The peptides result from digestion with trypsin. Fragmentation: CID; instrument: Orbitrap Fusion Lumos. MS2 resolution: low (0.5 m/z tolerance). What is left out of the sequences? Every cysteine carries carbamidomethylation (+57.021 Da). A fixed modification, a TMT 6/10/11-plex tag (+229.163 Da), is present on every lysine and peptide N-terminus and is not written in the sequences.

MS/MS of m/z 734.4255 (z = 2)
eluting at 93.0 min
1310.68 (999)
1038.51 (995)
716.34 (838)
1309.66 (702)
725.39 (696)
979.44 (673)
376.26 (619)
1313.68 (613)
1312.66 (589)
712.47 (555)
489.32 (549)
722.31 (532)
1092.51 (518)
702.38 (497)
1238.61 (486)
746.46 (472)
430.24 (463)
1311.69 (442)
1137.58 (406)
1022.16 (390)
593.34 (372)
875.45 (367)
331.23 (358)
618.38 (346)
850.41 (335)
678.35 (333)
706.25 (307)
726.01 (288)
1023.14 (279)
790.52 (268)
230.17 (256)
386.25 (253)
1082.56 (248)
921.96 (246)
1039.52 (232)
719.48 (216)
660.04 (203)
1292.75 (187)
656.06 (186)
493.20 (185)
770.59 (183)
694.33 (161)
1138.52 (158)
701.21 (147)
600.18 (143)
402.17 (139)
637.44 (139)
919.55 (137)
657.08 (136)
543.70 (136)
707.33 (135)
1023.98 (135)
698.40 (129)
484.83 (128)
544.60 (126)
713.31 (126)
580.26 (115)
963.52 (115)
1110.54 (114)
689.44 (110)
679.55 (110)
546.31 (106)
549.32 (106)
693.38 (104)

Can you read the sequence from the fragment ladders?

From precursor m/z 734.4255 and charge 2+, the neutral mass comes to 1466.836 Da.

Reading from the C-terminal end, the y series starts at water plus a proton (19.018):
y1 376.26: +357.24 = K(+229.16)
y2 489.32: +113.06 = L/I
y3 618.38: +129.06 = E
y4 746.46: +128.08 = Q
y5 875.45: +128.99 = E
y6 1038.51: +163.06 = Y
y7 1137.58: +99.07 = V
From the final y ion to the full peptide (MH+): 330.26 = T with the terminal +229.16

b series, reading in from the N-terminus, initial value a proton (1.007):
b1 331.23: +330.22 = T with the terminal +229.16
b2 430.24: +99.01 = V
b3 593.34: +163.10 = Y
b4 722.31: +128.97 = E
b5 850.41: +128.10 = Q
b6 979.44: +129.03 = E
b7 1092.51: +113.07 = L/I
Final b -> MH+ less water: 357.32 = K(+229.16)

With a calculated mass of 1466.839 Da, TVYEQELK is the matched peptide. The masses do not tell L from I, so that choice is not read from the ladders.

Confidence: confident
Fragment assignments: y1 = 376.26, y2 = 489.32, y3 = 618.38, y4 = 746.46, y5 = 875.45, y6 = 1038.51, y7 = 1137.58, b1 = 331.23, b2 = 430.24, b3 = 593.34, b4 = 722.31, b5 = 850.41, b6 = 979.44, b7 = 1092.51, a2 = 402.17, a4 = 694.33, precursor-H2O(2+) = 725.39, y6 iso1 = 1039.52, y7 iso1 = 1138.52